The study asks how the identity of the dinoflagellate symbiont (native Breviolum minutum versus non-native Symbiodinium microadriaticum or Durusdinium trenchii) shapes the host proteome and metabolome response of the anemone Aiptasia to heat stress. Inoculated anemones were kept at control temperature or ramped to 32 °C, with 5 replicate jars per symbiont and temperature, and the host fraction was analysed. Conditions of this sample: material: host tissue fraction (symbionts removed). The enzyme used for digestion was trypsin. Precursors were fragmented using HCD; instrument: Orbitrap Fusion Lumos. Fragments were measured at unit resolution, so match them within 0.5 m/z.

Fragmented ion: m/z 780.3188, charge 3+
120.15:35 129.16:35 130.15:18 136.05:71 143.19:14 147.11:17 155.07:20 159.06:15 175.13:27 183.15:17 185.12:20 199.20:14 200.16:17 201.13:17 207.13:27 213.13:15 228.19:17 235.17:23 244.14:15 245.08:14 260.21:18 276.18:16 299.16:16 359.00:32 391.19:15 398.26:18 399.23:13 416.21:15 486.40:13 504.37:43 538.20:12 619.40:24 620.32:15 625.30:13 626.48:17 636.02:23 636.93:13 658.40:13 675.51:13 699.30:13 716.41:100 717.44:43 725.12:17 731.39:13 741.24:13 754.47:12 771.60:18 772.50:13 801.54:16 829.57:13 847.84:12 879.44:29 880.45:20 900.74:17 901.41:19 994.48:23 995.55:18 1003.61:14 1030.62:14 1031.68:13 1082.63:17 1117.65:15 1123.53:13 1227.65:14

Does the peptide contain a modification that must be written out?
No, nothing to report.

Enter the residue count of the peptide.
Residues: 20.

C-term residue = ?
Arginine (R)

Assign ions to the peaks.
y6 = 716.41, imm(Y) = 136.05, y4 = 504.37, y6 isotope = 717.44, imm(F) = 120.15, y6++ = 359.00, y7 = 879.44, y1 = 175.13, a2 = 207.13, y5 = 619.40, b2 = 235.17, y8 = 994.48, y7 isotope = 880.45, y8 isotope = 995.55, y3 = 391.19, y11-H2O++ = 675.51, y9 = 1123.53

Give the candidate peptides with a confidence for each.
#1 SFISSGDYDDEEDYPDLSER, probability 0.99

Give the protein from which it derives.
EF-hand domain-containing protein (A0A913Y813), residues 28 to 47.

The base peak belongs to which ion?
Peak m/z 716.41 -> y6: the last 6 residues (PDLSER), charge 1+.

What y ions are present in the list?
y1, y3, y4, y5, y6, y7, y8 and y9.